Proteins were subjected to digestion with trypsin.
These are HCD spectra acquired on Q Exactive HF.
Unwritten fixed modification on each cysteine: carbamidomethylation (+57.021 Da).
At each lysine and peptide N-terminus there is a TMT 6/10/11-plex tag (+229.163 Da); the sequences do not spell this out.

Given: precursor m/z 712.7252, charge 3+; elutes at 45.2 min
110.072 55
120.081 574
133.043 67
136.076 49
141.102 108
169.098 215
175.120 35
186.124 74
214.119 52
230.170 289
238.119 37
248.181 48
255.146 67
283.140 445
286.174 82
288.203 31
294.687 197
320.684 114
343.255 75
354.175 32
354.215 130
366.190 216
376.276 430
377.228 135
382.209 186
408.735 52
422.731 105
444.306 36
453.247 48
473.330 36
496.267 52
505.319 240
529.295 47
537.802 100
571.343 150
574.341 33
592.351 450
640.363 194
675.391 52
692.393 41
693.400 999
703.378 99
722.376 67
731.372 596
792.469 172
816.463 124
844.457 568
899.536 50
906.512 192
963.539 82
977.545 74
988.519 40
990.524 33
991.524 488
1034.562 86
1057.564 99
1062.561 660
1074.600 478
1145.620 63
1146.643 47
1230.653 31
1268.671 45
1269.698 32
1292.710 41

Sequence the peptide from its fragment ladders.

The precursor, m/z 712.7252 with charge state 3+, has neutral mass 2135.154 Da.

y fragments, read from the C-terminus, starting with one water and one proton (19.018):
y1 376.276: +357.258 = K(+229.16)
y2 505.319: +129.043 = E
y3 592.351: +87.032 = S
y4 693.400: +101.049 = T
y5 792.469: +99.069 = V
y6 906.512: +114.043 = N
y7 977.545: +71.033 = A
y8 1074.600: +97.055 = P
y10 1292.710: +218.110 = perhaps A + F (order unknown)
Gap from the last y ion to MH+: 843.45 = residues left unassigned

b series, reading in from the N-terminus, initial value a proton (1.007):
b1 343.255: +342.248 = L/I with the terminal +229.16
b 571.343: +228.088 = perhaps M + P, or N + N (order unknown)
b 731.372: +160.029 = C(+57.02)
b 844.457: +113.085 = L/I
b 991.524: +147.067 = F
b 1062.561: +71.037 = A
b 1230.653: +168.092 = perhaps A + P (order unknown)

These steps get as far as L<gap 228.088>CLFAPANVTSEK, leaving the gaps open. Read L as L or I.

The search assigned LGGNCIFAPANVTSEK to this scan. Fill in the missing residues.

- GGN: calculated 228.086, observed 228.088
Total: 2135.145 Da calculated, 2135.154 Da from the precursor.

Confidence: near certain
Peak assignments: 120.081 -> F immonium, 133.043 -> C(cam) immonium, 141.102 -> AP-CO internal, 169.098 -> AP internal, 186.124 -> NV-CO internal, 214.119 -> NV internal, 230.170 -> cleaved tag, 283.140 -> PAN internal, 343.255 -> b1, 354.175 -> APAN internal, 376.276 -> y1, 382.209 -> PANV internal, 505.319 -> y2, 529.295 -> y8-NH3++, 537.802 -> y8++, 571.343 -> b4, 574.341 -> y3-H2O, 592.351 -> y3, 675.391 -> y4-H2O, 693.400 -> y4, 703.378 -> a5, 731.372 -> b5, 792.469 -> y5, 816.463 -> a6, 844.457 -> b6, 906.512 -> y6, 977.545 -> y7, 991.524 -> b7, 1034.562 -> a8, 1062.561 -> b8, 1074.600 -> y8, 1230.653 -> b10, 1292.710 -> y10